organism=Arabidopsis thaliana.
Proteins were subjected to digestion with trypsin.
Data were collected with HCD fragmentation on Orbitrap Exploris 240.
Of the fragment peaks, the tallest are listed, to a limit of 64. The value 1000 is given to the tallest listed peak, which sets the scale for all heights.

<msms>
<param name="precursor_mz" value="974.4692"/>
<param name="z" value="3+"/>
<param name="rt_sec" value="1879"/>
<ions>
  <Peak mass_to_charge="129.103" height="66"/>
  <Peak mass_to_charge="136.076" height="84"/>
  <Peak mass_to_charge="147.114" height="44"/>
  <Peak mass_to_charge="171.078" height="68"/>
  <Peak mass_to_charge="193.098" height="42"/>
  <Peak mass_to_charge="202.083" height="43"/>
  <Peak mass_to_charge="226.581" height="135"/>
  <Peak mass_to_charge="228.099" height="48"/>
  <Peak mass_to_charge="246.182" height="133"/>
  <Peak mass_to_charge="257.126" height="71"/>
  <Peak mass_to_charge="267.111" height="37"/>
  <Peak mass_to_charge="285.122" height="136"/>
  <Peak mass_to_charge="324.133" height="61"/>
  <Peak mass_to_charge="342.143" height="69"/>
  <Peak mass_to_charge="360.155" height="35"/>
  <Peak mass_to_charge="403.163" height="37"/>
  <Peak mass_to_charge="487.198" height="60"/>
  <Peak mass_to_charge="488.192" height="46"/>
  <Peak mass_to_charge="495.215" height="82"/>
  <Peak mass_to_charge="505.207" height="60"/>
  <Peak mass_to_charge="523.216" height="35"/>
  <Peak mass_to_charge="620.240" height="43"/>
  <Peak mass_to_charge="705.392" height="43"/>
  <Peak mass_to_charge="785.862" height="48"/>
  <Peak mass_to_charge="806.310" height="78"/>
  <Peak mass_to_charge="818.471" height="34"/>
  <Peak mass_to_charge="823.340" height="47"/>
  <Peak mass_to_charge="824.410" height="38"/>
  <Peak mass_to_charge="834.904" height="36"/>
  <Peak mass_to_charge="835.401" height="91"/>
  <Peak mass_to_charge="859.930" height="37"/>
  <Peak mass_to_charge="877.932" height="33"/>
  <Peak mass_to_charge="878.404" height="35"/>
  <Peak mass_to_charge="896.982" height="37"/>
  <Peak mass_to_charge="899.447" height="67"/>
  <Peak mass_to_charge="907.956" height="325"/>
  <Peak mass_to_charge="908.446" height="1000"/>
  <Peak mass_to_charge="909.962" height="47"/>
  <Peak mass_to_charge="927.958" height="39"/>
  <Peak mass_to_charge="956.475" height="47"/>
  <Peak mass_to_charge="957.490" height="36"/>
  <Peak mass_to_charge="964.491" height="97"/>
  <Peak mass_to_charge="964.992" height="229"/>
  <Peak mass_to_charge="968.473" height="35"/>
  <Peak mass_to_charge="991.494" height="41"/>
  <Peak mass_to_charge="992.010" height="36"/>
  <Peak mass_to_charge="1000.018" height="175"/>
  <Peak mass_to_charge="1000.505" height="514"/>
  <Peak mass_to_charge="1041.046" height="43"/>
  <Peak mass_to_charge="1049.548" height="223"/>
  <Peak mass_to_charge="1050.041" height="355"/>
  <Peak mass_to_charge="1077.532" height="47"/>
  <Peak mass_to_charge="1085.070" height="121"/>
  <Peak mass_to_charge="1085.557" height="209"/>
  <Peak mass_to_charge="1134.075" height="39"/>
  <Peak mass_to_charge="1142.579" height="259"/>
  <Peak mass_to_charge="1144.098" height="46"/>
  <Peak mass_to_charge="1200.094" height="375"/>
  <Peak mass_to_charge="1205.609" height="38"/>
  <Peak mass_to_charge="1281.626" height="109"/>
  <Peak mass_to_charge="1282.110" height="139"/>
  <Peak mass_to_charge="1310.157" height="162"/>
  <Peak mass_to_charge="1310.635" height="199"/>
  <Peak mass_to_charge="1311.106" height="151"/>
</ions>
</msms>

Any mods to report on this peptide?
Yes, the following: deamidation on N27.

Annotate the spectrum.
147.114  y_1 +K
246.182  y_2 +V
705.392  y_6
818.471  y_7 +L
1205.609  y_10 +EEE
824.410  y_15++
859.930  y_16++ +A
908.446  y_17++ +P
964.992  y_18++ +L
1000.505  y_19++ +A
1050.041  y_20++ +V
1085.557  y_21++ +A
1142.579  y_22++ +N
1200.094  y_23++ +D
1281.626  y_24++ +Y
1310.157  y_25++ +G
202.083  b_3 +GGS
360.155  b_5 +TG
523.216  b_6 +Y
823.340  b_9 +DNA
129.103  y_1-H2O
899.447  y_17-H2O++
956.475  y_18-NH3++
991.494  y_19-H2O++
992.010  y_19-NH3++
1041.046  y_20-H2O++
1134.075  y_22-NH3++
285.122  b_4-H2O
342.143  b_5-H2O
505.207  b_6-H2O
620.240  b_7-H2O
806.310  b_9-NH3
968.473  prec-H2O+++
136.076  imm(Y)

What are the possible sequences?
GGSTGYDNAVALPAGGRGDEEELSKEN[Deamidated]VK
Probability: 98%

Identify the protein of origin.
Oxygen-evolving enhancer protein 1-2, chloroplastic (PSBO2, Q9S841), residues 247 to 275 (shared; other genes: 4).

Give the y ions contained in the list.
y1, y2, y6, y7, y10, y15, y16, y17, y18, y19, y20, y21, y22, y23, y24 and y25.